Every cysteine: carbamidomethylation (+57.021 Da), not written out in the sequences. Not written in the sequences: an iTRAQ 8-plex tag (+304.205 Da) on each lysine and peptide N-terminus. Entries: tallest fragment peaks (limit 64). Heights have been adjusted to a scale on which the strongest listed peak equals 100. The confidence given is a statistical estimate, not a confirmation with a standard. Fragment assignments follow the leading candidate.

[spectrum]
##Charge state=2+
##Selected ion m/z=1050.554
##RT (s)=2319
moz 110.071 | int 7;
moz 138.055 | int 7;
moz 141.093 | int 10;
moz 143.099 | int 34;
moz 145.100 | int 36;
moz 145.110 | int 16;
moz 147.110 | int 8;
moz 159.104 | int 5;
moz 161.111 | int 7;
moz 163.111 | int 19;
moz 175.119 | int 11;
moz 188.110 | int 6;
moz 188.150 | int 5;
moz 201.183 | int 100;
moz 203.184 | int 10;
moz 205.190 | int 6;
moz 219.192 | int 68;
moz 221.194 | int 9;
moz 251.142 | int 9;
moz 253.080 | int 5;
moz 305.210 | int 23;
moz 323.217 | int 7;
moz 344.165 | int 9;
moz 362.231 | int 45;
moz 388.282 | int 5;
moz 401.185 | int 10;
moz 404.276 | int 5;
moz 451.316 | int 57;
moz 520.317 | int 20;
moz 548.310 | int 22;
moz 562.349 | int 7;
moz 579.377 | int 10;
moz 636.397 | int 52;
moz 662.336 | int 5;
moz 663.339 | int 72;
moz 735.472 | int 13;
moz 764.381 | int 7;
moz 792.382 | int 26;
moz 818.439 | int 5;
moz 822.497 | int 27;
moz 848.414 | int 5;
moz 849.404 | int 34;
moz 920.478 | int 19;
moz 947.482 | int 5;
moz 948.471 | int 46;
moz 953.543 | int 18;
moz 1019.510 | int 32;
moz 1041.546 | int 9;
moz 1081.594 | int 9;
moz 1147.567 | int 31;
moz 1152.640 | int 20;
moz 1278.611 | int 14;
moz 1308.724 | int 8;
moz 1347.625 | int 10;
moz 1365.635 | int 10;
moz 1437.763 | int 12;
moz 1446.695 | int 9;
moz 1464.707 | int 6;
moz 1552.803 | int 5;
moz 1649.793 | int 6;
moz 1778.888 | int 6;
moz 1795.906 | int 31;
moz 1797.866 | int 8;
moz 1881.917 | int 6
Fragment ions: [(451.316, "y1"), (579.377, "y2"), (636.397, "y3"), (735.472, "y4"), (822.497, "y5"), (953.543, "y6"), (1081.594, "y7"), (1152.640, "y8"), (1308.724, "y10"), (1437.763, "y11"), (1552.803, "y12"), (362.231, "b1"), (548.310, "b2"), (663.339, "b3"), (792.382, "b4"), (849.404, "b5"), (948.471, "b6"), (1019.510, "b7"), (1147.567, "b8"), (1278.611, "b9"), (1365.635, "b10"), (1464.707, "b11"), (1649.793, "b13"), (562.349, "y2-NH3"), (1347.625, "b10-H2O"), (1446.695, "b11-H2O"), (520.317, "a2"), (764.381, "a4"), (920.478, "a6"), (1041.546, "p-H2O²⁺"), (305.210, "tag ion")]
Proposed peptides: {"GWDEGVAQMSVGQK": "99%"}
Matched intensity: 58%; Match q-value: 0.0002; Taxon: Penaeus vannamei; Neutral mass: 2099.093 Da; Stretches of unproven order: none

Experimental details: organism=Penaeus vannamei. Recorded for this sample: material: hepatopancreas; treatment: white spot syndrome virus infection; time: 12 h post infection. Cleavage enzyme: trypsin. Mass spectrometer: Q Exactive HF.